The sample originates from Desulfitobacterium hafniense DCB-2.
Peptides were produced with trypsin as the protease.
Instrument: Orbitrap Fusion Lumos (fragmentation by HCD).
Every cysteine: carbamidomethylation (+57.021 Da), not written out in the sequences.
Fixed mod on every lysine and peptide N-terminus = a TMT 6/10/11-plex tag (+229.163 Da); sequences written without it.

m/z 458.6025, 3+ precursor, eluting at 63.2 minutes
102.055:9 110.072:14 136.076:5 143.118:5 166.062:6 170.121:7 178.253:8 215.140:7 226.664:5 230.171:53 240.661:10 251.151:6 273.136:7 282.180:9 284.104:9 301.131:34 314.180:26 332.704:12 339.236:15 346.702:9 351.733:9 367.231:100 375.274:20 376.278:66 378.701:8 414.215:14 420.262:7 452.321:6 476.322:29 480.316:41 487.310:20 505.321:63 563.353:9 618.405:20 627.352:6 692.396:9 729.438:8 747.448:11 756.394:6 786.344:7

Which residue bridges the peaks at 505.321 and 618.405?
The separation is 113.084, consistent with leucine or isoleucine (L/I) at residue mass 113.084.

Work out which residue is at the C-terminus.
Lysine, written K.

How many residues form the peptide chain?
Number of residues: 7.

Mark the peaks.
mz,ion
102.06,E immonium
110.07,H immonium
230.17,tag ion
240.66,b2^2
314.18,b3^2
339.24,a1
367.23,b1
376.28,y1
378.70,b4^2
452.32,a2
480.32,b2
487.31,y2-H2O
505.32,y2
563.35,b3-CH4SO
618.41,y3
627.35,b3
692.40,b4-CH4SO
729.44,y4-H2O
747.45,y4
756.39,b4

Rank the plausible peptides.
- HIM(+15.99)ELEK	0.99